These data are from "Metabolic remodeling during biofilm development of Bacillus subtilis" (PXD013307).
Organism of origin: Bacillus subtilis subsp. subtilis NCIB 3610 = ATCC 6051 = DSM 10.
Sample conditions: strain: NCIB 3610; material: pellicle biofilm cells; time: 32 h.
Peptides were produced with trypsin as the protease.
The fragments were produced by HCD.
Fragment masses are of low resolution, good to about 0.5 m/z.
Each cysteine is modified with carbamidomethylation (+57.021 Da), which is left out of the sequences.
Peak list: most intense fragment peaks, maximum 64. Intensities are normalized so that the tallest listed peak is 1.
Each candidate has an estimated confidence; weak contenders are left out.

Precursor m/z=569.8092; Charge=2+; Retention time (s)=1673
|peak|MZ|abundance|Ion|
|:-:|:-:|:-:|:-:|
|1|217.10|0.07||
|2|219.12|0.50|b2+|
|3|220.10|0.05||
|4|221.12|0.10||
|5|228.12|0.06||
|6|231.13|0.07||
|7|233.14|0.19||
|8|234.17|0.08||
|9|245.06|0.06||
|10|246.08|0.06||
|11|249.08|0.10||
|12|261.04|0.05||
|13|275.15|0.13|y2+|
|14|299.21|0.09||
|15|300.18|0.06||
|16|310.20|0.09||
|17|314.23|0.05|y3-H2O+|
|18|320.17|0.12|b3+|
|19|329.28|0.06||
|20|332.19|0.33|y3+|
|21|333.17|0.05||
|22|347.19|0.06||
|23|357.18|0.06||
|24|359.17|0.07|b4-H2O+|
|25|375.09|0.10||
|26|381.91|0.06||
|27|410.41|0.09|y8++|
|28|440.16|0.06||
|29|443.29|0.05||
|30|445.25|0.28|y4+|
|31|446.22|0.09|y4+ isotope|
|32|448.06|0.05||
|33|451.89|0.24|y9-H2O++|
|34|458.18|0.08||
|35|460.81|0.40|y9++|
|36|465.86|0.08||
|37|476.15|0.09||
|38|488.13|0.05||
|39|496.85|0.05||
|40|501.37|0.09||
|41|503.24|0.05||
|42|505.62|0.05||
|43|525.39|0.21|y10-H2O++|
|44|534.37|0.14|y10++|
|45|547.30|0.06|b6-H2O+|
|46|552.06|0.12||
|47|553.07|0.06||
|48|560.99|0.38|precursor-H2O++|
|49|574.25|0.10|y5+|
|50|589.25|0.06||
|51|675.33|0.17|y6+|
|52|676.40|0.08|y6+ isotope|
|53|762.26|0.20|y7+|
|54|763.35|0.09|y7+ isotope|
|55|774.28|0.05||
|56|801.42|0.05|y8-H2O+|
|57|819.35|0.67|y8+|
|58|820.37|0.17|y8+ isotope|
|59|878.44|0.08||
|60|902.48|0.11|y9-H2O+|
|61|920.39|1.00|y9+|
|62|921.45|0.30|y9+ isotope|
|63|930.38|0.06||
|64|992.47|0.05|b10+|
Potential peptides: {"AFTGSTEIGKK": 0.99}
PTMs: none
Chemical formula: C50H83N13O17
Theoretical neutral mass: 1137.6030 Da
Precursor mass error: +0.8 ppm
Matched intensity: 70%
Bond coverage: 10 of 10
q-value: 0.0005
Protein: Putative aldehyde dehydrogenase DhaS (dhaS, O34660)
Position in protein: 241-251
Taxon: Bacillus subtilis
Neutral mass: 1137.604 Da